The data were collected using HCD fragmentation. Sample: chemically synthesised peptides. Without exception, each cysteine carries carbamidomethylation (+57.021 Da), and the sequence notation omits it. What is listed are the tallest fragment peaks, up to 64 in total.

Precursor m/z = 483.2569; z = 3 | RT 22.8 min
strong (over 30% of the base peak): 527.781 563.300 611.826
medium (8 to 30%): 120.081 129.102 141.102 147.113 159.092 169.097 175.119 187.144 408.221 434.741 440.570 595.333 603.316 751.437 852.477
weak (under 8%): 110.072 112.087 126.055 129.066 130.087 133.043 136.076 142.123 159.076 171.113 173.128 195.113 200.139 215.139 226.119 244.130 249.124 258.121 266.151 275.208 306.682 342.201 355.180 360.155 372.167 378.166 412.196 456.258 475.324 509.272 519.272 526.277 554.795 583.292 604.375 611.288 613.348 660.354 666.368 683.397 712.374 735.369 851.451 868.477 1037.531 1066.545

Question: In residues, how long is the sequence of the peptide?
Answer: 14 residues in total.

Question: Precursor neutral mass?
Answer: Applying (m/z − 1.00728) × 3 yields 1446.749 Da.

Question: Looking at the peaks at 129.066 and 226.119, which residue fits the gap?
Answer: Spacing 97.053 -> proline (P), residue mass 97.053.

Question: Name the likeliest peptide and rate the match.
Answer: GAPPAWGQAPSPRR - confident, 99%

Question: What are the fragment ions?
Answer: [(112.087, "imm R-NH3"), (129.066, "b2"), (141.102, "int(AP-CO)"), (159.092, "imm W"), (169.097, "int(AP)"), (175.119, "y1"), (195.113, "int(PP)"), (226.119, "b3"), (258.121, "int(AW)"), (266.151, "int(APP)"), (306.682, "y5++"), (342.201, "y6++"), (372.167, "int(WGQ)"), (408.221, "y11+++"), (412.196, "int(PAWG)"), (434.741, "y8++"), (440.570, "y12+++"), (519.272, "y9-NH3++"), (527.781, "y9++"), (563.300, "y10++"), (595.333, "y5-NH3"), (603.316, "y11-NH3++"), (611.826, "y11++"), (660.354, "y12++"), (666.368, "y6-NH3"), (683.397, "y6"), (851.451, "y8-NH3"), (868.477, "y8"), (1037.531, "y9-NH3")]